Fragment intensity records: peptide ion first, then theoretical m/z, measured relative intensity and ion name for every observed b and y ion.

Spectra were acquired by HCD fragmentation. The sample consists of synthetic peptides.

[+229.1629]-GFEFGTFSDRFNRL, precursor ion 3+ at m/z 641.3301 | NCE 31
```
132.102,3 [y1]
287.192,5 [b1]
288.203,3 [y2]
353.211,100 [y5^2]
402.246,4 [y3]
410.725,4 [y6^2]
434.260,6 [b2]
454.241,3 [y7^2]
549.314,11 [y4]
563.303,43 [b3]
578.299,2 [y9^2]
606.810,3 [y10^2]
680.344,28 [y11^2]
687.338,9 [b10^2]
705.415,3 [y5]
710.371,10 [b4]
744.865,2 [y12^2]
760.872,2 [b11^2]
767.393,15 [b5]
817.894,7 [b12^2]
818.399,10 [y13^2]
868.440,15 [b6]
1015.509,2 [b7]
1217.568,15 [b9]
```

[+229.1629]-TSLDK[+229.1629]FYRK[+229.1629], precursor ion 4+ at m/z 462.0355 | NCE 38
```
331.218,6 [b1]
348.224,5 [y3^2]
376.276,32 [y1]
400.594,100 [y5^3]
418.250,23 [b2]
421.758,26 [y4^2]
438.936,2 [y6^3]
476.631,3 [y7^3]
490.622,4 [b8^3]
502.313,56 [b5^2]
505.641,11 [y8^3]
531.334,13 [b3]
575.847,25 [b6^2]
600.387,3 [y5^2]
646.361,55 [b4]
657.379,10 [b7^2]
```

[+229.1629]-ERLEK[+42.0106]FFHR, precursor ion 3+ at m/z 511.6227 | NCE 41
```
156.593,4 [y2^2]
175.119,100 [y1]
258.161,14 [b2^2]
312.178,14 [y2]
359.213,10 [b1]
379.224,12 [b4^2]
388.714,3 [y5^2]
459.246,25 [y3]
464.277,30 [b5^2]
537.811,28 [b6^2]
587.828,3 [y8^2]
606.315,32 [y4]
679.875,11 [b8^2]
757.441,26 [b4]
776.420,18 [y5]
905.463,8 [y6]
1018.547,5 [y7]
1221.683,6 [b7]
```

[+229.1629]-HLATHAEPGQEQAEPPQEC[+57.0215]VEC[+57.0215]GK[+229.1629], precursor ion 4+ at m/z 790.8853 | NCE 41
```
367.229,26 [b1]
376.276,39 [y1]
395.232,15 [b5^2]
430.751,14 [b6^2]
433.297,100 [y2]
480.313,17 [b2]
495.272,56 [b7^2]
543.798,15 [b8^2]
551.350,32 [b3]
572.309,25 [b9^2]
593.328,89 [y3]
636.338,47 [b10^2]
652.398,35 [b4]
668.315,19 [y9^2]
700.860,42 [b11^2]
716.842,43 [y10^2]
722.370,95 [y4]
764.889,41 [b12^2]
789.457,32 [b5]
800.407,23 [b13^2]
821.439,30 [y5]
860.494,41 [b6]
864.929,20 [b14^2]
981.469,13 [y6]
989.537,97 [b7]
1110.512,12 [y7]
```

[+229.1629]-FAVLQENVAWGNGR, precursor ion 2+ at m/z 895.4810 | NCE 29
```
175.119,25 [y1]
232.140,9 [y2]
377.239,46 [b1]
403.205,25 [y4]
448.276,59 [b2]
547.344,100 [b3]
589.284,30 [y5]
660.321,29 [y6]
660.428,53 [b4]
788.487,28 [b5]
873.433,69 [y8]
917.529,38 [b6]
1002.475,30 [y9]
1031.572,31 [b7]
1130.534,56 [y10]
1201.678,50 [b9]
1243.618,87 [y11]
1342.686,53 [y12]
1387.757,29 [b10]
1413.723,53 [y13]
```

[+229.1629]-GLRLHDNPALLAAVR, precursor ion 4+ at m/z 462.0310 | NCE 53
```
175.119,80 [y1]
269.511,3 [b5^3]
274.187,11 [y2]
278.692,54 [b3^2]
287.192,21 [b1]
307.854,7 [b6^3]
335.234,6 [b4^2]
345.224,23 [y3]
345.868,3 [b7^3]
357.237,1 [y7^2]
400.276,21 [b2]
403.764,36 [b5^2]
416.262,57 [y4]
461.277,100 [b6^2]
518.298,41 [b7^2]
529.346,26 [y5]
556.377,9 [b3]
566.825,6 [b8^2]
642.430,11 [y6]
669.461,7 [b4]
921.547,7 [b6]
1035.590,4 [b7]
```

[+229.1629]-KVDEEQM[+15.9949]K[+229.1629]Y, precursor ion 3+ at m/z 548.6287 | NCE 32
```
182.081,15 [y1]
229.170,4 [b2^2]
286.684,5 [b3^2]
343.691,2 [y3^2]
351.205,6 [b4^2]
407.720,6 [y4^2]
415.727,12 [b5^2]
457.334,86 [b2]
479.756,6 [b6^2]
539.339,94 [y2]
553.273,7 [b7^2]
572.361,100 [b3]
686.374,65 [y3]
701.403,89 [b4]
814.433,23 [y4]
830.446,67 [b5]
943.476,4 [y5]
958.504,12 [b6]
```